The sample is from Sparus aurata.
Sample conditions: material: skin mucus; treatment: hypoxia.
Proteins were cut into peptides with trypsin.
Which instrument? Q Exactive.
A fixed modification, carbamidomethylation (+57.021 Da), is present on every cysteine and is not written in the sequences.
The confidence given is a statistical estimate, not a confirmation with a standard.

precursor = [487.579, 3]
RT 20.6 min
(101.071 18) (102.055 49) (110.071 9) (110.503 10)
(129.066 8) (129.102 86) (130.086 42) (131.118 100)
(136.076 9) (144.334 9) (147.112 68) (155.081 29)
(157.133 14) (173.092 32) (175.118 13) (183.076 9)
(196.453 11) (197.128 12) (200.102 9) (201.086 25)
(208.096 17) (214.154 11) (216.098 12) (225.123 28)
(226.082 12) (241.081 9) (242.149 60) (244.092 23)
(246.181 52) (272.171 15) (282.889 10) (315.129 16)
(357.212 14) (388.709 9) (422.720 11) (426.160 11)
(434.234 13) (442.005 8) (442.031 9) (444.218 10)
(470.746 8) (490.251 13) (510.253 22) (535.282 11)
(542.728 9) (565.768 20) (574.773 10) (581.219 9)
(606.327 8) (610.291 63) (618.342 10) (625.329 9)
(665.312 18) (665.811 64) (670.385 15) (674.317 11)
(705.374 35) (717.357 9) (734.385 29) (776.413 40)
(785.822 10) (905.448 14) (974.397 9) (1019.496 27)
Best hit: LQAENEASKDEVK (firm, 99%)
Formula: C60H101N17O25
Share of listed intensity explained: 67%
Backbone bonds with an ion: 11 of 12
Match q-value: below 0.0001
From protein: Kinesin-like protein (KIF5B, A0A671WMP3)
Residues: 475-487
Order taken from the database: D10-E11
Fragment matches:
(101.071 18)(Q immonium) (102.055 49)(E immonium) (110.071 9)(unknown) (110.503 10)(unknown)
(129.066 8)(unknown) (129.102 86)(y1-H2O) (130.086 42)(y1-NH3) (131.118 100)(unknown)
(136.076 9)(unknown) (144.334 9)(unknown) (147.112 68)(y1) (155.081 29)(unknown)
(157.133 14)(unknown) (173.092 32)(int. AE-CO) (175.118 13)(unknown) (183.076 9)(int. AE-H2O)
(196.453 11)(unknown) (197.128 12)(unknown) (200.102 9)(int. QA) (201.086 25)(int. AE)
(208.096 17)(unknown) (214.154 11)(a2) (216.098 12)(int. EN-CO) (225.123 28)(b2-NH3)
(226.082 12)(int. EN-H2O) (241.081 9)(unknown) (242.149 60)(b2) (244.092 23)(int. EN)
(246.181 52)(y2) (272.171 15)(unknown) (282.889 10)(unknown) (315.129 16)(int. AEN)
(357.212 14)(y3-H2O) (388.709 9)(y7²⁺) (422.720 11)(unknown) (426.160 11)(unknown)
(434.234 13)(unknown) (442.005 8)(unknown) (442.031 9)(unknown) (444.218 10)(unknown)
(470.746 8)(unknown) (490.251 13)(y4) (510.253 22)(y9²⁺) (535.282 11)(unknown)
(542.728 9)(unknown) (565.768 20)(y10-H2O²⁺) (574.773 10)(y10²⁺) (581.219 9)(unknown)
(606.327 8)(unknown) (610.291 63)(y11²⁺) (618.342 10)(y5) (625.329 9)(unknown)
(665.312 18)(y12-H2O²⁺) (665.811 64)(y12-NH3²⁺) (670.385 15)(unknown) (674.317 11)(y12²⁺)
(705.374 35)(y6) (717.357 9)(unknown) (734.385 29)(unknown) (776.413 40)(y7)
(785.822 10)(unknown) (905.448 14)(y8) (974.397 9)(unknown) (1019.496 27)(y9)